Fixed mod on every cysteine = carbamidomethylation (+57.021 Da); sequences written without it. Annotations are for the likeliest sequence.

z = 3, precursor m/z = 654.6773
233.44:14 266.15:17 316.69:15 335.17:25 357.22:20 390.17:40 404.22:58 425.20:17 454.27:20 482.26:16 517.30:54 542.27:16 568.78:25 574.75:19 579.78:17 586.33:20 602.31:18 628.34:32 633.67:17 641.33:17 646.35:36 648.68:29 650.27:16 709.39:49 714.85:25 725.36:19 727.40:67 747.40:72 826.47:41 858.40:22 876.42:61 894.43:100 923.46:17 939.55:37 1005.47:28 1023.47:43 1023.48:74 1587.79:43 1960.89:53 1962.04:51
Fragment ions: 404.22 = y3, 517.30 = y4, 646.35 = y5, 747.40 = y6, 894.43 = y7, 1023.48 = y8, 568.78 = y9(2+), 357.22 = b3, 454.27 = b4, 727.40 = b7, 826.47 = b8, 939.55 = b9, 628.34 = y5-H2O, 876.42 = y7-H2O, 1005.47 = y8-H2O, 1587.79 = y14-H2O, 923.46 = y16-NH3(2+), 709.39 = b7-H2O, 714.85 = b13-NH3(2+), 648.68 = parent-H2O(3+), 390.17 = internal-LEM[Oxidation]
Best match: VKEPVSSVLEM[Oxidation]TEIQTR (prob. 0.99)
Modifications: oxidation on M11
Mass error: -2.0 ppm
Explained intensity: 68%
Bond coverage: 10 of 16
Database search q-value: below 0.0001
Observed mass: 1961.010 Da
Order not shown by the fragments: V1-E3, V5-S7, Q15-R17

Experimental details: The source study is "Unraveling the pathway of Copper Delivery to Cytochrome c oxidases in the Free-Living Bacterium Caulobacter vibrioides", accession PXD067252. The material is from Caulobacter vibrioides NA1000. Conditions of this sample: strain: NA1000; material: whole cells. The proteins underwent trypsin digestion. Tandem mass spectra were obtained on timsTOF Pro.